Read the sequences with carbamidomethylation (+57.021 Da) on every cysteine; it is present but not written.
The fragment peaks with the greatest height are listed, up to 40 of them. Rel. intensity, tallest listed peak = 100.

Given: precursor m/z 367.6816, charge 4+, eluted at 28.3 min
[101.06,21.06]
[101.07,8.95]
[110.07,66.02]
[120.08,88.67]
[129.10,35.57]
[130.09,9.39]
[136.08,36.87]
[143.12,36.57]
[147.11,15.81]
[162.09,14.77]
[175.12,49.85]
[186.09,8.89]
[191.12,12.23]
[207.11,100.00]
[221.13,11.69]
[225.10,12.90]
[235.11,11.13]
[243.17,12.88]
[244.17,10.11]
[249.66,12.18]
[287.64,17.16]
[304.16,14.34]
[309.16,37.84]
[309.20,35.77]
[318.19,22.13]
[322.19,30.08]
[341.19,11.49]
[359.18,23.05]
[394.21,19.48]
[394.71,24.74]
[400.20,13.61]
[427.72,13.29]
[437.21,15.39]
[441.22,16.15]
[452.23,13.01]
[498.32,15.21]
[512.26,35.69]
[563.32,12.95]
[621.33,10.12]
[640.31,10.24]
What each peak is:
175.12,y1 +R
304.16,y2 +E
441.22,y3 +H
512.26,y4 +A
640.31,y5 +Q
359.18,y9+++
309.16,y11++++ +AS
235.11,b2 +SF
207.11,a2
186.09,int. GQ
225.10,int. SH
101.07,immonium Q
110.07,immonium H
120.08,immonium F
Peptide call: SFASHGQLQAHER
Conf.: near certain
Close rivals: none
Formula: C62H94N22O20
Calculated monoisotopic mass: 1466.7015 Da
Precursor error: -2.8 ppm
Explained intensity: 50%
Bonds covered: 7 of 12
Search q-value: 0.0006
Protein's organism: Mus musculus
Measured neutral mass: 1466.697 Da
Stretches of unproven order: S1-F2, A3-S4, H5-L8

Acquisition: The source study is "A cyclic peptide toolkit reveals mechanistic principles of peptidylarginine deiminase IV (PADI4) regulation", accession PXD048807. The sample was taken from Mus musculus. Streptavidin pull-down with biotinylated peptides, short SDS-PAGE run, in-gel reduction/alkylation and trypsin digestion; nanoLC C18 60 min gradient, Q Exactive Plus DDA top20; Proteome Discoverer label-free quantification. Recorded for this sample: strain: E14 mouse embryonic stem cells; material: cell lysate; genotype: stable expression of human PADI4; extract: cyclic peptide pull-down. Protease for the digest: trypsin. Fragmentation type: HCD.